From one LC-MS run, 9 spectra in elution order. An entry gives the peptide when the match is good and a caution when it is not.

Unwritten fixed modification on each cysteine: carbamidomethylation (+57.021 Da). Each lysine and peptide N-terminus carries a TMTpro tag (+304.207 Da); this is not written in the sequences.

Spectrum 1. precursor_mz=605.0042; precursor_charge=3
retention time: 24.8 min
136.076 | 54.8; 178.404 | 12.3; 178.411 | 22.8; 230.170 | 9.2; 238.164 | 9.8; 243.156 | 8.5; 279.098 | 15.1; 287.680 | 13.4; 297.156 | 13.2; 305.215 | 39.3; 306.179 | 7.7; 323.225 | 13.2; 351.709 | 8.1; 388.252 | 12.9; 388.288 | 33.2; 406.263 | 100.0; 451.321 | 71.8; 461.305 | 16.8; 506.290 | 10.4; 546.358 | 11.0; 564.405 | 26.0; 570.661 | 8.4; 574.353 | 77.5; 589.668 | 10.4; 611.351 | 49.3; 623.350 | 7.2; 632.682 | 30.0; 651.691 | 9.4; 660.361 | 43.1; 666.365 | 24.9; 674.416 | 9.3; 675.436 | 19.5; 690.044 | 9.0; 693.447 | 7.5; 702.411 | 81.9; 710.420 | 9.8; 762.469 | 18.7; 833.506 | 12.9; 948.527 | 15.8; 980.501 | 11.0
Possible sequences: {"TPAQYDAS(-h2o)ELK": "medium", "TPAQYDASE(-h2o)LK": "very low"}
The peaks do not settle the modification site.
Neutral mass: 1811.991 Da
Peak assignments for the first candidate: b1 = 406.263, b4 = 702.411, b3 = 574.353, y1 = 451.321, Y immonium = 136.076, intact tag = 305.215, y2 = 564.405, y3-H2O = 675.436, y4 = 762.469, y6 = 948.527, YD internal = 279.098, PAQ internal = 297.156, y5 = 833.506, b6 = 980.501, a3 = 546.358, a4 = 674.416, y3 = 693.447

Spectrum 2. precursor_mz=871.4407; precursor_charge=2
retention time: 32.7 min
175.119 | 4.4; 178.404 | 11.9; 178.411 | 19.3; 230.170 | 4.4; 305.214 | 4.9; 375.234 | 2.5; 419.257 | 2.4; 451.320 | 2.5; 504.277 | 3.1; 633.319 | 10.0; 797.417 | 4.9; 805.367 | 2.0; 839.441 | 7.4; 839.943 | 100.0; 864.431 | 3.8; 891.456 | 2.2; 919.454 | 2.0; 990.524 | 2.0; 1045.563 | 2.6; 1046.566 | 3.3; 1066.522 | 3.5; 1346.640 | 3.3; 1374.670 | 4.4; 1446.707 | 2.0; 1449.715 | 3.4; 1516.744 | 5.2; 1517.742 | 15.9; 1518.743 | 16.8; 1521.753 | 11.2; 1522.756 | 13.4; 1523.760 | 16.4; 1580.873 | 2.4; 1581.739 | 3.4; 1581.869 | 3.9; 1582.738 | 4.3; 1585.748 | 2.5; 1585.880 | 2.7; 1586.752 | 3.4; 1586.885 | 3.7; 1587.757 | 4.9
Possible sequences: {"PM(ox)QFLGDEETVR": "fairly high"}
Modified residues: oxidation on M2
Molecular formula: C69[13C]7H121N17[15N]2O25S
Calculated mass: 1740.8677 Da
Share of listed intensity explained: 13%
Bonds covered: 5 of 11
Neutral mass: 1740.867 Da
Peak assignments: y5 = 633.319, precursor-CH4SO++ = 839.441, intact tag = 305.214, y1 = 175.119, b7-CH4SO iso1 = 1046.566, y4 = 504.277, b7-CH4SO = 1045.563, y3 = 375.234, y7 = 805.367

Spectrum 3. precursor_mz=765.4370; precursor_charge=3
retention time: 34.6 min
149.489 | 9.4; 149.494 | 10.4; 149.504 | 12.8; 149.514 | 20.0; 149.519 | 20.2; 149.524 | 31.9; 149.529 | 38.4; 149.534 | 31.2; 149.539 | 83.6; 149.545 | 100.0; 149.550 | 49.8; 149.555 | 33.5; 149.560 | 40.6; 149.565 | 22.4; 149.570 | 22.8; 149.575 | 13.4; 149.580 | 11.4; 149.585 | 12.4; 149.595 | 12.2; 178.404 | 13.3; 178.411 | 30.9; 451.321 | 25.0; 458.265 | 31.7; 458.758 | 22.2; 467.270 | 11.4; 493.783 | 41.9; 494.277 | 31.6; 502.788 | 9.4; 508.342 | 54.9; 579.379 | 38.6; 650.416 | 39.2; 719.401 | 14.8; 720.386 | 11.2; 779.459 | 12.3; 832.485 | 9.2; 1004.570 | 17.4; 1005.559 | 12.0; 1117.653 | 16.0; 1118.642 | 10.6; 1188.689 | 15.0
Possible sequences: {"QSAQLTALAAQQQ(deam)AAGK": "fairly high"}
Modified residues: deamidation on Q13
Molecular formula: C86[13C]14H170N24[15N]4O32
Calculated mass: 2293.2887 Da
Share of listed intensity explained: 23%
Bonds covered: 10 of 16
Protein's organism: Homo sapiens
Neutral mass: 2293.289 Da
Peak assignments: y2 = 508.342, y4 = 650.416, y3 = 579.379, y1 = 451.321, b7 = 1004.570, b8 = 1117.653, b9 = 1188.689, b4 = 719.401, y5 = 779.459, b5 = 832.485

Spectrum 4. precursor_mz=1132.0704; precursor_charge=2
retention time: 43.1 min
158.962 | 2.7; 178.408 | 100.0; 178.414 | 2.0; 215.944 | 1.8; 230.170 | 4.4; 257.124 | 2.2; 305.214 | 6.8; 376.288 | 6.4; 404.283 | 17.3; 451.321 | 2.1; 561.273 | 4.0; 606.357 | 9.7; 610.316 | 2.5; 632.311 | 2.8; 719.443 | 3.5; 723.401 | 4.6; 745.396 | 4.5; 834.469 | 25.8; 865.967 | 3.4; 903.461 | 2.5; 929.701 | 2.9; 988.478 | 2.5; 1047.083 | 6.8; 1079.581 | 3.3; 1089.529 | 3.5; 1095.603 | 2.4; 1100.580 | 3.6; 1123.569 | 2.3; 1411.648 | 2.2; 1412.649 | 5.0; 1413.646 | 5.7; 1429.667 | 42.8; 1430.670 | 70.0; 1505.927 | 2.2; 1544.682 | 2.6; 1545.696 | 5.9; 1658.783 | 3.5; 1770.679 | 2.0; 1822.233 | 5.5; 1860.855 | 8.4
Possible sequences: {"VW(ox)LDPNETNEIANANSR": "fairly high"}
Modified residues: oxidation on W2
Molecular formula: C90[13C]7H152N26[15N]2O34
Calculated mass: 2262.1201 Da
Share of listed intensity explained: 55%
Bonds covered: 9 of 16
Protein's organism: Homo sapiens
Neutral mass: 2262.126 Da
Peak assignments: y13 iso1 = 1430.670, y13 = 1429.667, b4 = 834.469, b1 = 404.283, b2 = 606.357, intact tag = 305.214, a1 = 376.288, y13-NH3 iso1 = 1413.646, y13-NH3 = 1412.649, y7 = 745.396, y5 = 561.273, b3 = 719.443, y10 = 1089.529, y6 = 632.311, y14 = 1544.682, y9 = 988.478, ANA internal = 257.124, y13-H2O = 1411.648

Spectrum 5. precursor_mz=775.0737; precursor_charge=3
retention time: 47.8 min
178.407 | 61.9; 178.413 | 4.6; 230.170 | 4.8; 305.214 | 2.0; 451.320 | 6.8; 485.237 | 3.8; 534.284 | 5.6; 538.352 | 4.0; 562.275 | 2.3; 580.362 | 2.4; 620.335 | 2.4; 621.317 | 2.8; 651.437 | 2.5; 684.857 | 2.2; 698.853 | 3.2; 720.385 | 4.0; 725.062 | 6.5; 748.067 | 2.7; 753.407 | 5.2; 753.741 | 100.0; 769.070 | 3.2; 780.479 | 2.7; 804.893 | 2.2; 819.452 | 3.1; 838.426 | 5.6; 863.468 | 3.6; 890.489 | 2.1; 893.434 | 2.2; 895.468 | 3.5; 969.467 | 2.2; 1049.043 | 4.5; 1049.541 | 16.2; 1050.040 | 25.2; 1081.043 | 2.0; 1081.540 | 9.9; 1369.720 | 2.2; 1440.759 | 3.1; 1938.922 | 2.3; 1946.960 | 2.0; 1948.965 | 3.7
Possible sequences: {"NDSVVAGGGAIEM(ox)ELSK + a sodium ion in place of a proton (+21.982 Da) (site open)": "low"}
Neutral mass: 2322.199 Da
Peak assignments: precursor-CH4SO+++ = 753.741, y1 = 451.320, b2 = 534.284, y2 = 538.352, b4 = 720.385, y15-CH4SO++ = 863.468, y15++ = 895.468, precursor-H2O+++ = 769.070, y12-CH4SO = 1440.759, b5 = 819.452, b3 = 621.317, y4 = 780.479, y3 = 651.437, y11-CH4SO = 1369.720, b6 = 890.489, intact tag = 305.214

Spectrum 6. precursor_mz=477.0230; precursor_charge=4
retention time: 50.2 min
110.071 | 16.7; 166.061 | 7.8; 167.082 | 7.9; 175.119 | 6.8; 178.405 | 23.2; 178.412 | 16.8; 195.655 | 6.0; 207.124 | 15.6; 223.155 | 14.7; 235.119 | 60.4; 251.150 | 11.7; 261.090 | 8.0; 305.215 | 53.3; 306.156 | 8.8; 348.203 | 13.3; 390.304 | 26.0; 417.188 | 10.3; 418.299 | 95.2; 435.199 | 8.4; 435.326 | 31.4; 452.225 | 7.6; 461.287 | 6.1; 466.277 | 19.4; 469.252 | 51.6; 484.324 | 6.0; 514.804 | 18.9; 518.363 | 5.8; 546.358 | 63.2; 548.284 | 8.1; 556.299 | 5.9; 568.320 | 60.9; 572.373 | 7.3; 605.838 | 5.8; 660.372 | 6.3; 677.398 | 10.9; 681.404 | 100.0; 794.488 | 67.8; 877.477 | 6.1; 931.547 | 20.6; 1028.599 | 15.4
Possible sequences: {"LQMEAPHIIVGT(-h2o)PGR": "fairly high"}
Modified residues: dehydration on T12
Molecular formula: C79[13C]7H142N22[15N]2O22S
Calculated mass: 1904.0627 Da
Share of listed intensity explained: 87%
Bonds covered: 10 of 14
Protein's organism: Homo sapiens
Neutral mass: 1904.063 Da
Peak assignments: y7 = 681.404, b1 = 418.299, y8 = 794.488, b2 = 546.358, y6 = 568.320, PH internal = 235.119, intact tag = 305.215, y5 = 469.252, a1 = 390.304, y9 = 931.547, y9++ = 466.277, y10++ = 514.804, H immonium = 110.071, PH-CO internal = 207.124, y10 = 1028.599, HI-CO internal = 223.155, PHI internal = 348.203, HI internal = 251.150, b3 = 677.398, APH internal = 306.156, EAPH internal = 435.199, ME internal = 261.090, y5-NH3 = 452.225, y1 = 175.119, b3-NH3 = 660.372, PHII internal = 461.287, b5 = 877.477, b7++ = 556.299, y12-H2O++ = 605.838, a2 = 518.363

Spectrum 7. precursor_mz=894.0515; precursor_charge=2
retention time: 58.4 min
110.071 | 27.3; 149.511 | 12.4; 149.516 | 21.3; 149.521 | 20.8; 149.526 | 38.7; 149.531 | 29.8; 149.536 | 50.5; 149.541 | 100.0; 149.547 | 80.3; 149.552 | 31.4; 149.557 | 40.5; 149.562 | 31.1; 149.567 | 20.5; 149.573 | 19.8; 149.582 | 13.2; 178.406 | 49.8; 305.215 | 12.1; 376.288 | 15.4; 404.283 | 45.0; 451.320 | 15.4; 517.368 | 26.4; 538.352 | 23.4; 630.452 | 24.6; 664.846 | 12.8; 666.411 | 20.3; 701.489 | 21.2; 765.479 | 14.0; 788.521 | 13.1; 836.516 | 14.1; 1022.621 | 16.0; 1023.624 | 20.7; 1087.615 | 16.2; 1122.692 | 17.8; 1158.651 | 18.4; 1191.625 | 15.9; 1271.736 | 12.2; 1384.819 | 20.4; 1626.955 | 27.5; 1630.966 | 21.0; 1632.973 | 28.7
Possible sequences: {"VLLASYAVQSK": "high"}
Modified residues: only the fixed ones
Molecular formula: C70[13C]14H141N15[15N]4O22
Calculated mass: 1786.0850 Da
Share of listed intensity explained: 25%
Bonds covered: 10 of 10
Protein's organism: Homo sapiens
Neutral mass: 1786.088 Da
Specificity: one end was not made by the enzyme
Peak assignments: b1 = 404.283, b2 = 517.368, b3 = 630.452, y2 = 538.352, b4 = 701.489, y3 = 666.411, b7 = 1022.621, a1 = 376.288, y1 = 451.320, y5 = 836.516, y4 = 765.479, b5 = 788.521, intact tag = 305.215

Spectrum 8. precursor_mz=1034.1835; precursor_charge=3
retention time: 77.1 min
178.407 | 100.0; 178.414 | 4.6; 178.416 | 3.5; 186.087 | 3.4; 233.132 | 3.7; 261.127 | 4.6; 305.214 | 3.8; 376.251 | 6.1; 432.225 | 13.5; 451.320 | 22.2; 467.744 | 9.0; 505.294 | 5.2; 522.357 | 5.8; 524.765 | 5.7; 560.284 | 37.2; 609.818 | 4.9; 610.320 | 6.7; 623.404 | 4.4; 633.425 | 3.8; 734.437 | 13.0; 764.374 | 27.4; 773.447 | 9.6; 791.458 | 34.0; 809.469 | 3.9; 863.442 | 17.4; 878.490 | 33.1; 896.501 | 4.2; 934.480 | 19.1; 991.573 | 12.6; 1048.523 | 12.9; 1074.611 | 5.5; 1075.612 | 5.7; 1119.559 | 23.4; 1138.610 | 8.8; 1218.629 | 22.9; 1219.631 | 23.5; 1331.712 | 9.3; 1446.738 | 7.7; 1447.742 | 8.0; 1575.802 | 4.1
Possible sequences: unknown
Neutral mass: 3099.529 Da

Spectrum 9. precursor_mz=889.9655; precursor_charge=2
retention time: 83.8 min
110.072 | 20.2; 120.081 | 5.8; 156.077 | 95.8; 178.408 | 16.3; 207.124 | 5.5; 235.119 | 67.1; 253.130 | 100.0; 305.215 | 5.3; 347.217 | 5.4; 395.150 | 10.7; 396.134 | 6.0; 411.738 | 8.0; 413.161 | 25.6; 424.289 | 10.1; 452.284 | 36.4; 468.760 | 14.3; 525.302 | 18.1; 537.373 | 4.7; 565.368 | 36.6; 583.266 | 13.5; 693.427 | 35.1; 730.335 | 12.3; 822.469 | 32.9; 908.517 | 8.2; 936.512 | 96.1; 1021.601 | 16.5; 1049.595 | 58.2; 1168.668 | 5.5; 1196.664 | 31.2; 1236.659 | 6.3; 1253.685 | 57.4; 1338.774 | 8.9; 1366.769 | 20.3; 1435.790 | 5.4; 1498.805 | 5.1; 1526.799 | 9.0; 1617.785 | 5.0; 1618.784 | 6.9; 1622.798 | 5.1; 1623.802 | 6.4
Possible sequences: {"FIQENIFGICPH": "high"}
Modified residues: only the fixed ones
Molecular formula: C76[13C]7H124N18[15N]2O21S
Calculated mass: 1777.9146 Da
Share of listed intensity explained: 89%
Bonds covered: 11 of 11
Protein's organism: Homo sapiens
Neutral mass: 1777.916 Da
Specificity: one end was not made by the enzyme
Peak assignments: y2 = 253.130, b5 = 936.512, y1 = 156.077, y2-H2O = 235.119, b6 = 1049.595, b8 = 1253.685, b2 = 565.368, b1 = 452.284, b3 = 693.427, b4 = 822.469, b7 = 1196.664, y3 = 413.161, b9 = 1366.769, H immonium = 110.072, a6 = 1021.601, y5 = 583.266, y6 = 730.335, y3-H2O = 395.150, a1 = 424.289, b10 = 1526.799, a9 = 1338.774, a5 = 908.517, b8-NH3 = 1236.659, F immonium = 120.081, a7 = 1168.668, intact tag = 305.215, a10 = 1498.805, a2 = 537.373

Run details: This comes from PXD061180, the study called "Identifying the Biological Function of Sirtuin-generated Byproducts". The sample under study is from Homo sapiens. Sample details: strain: HCT116; material: cell lysate; extract: soluble fraction after 48-58 °C heat gradient; multiplexed treatments: water control, O-acetyl-ADP-ribose, ADP-ribose, nicotinamide, NAD, AMP (1 mM each). Enzymatic digestion was performed using trypsin. Acquired on Orbitrap Fusion Lumos with HCD.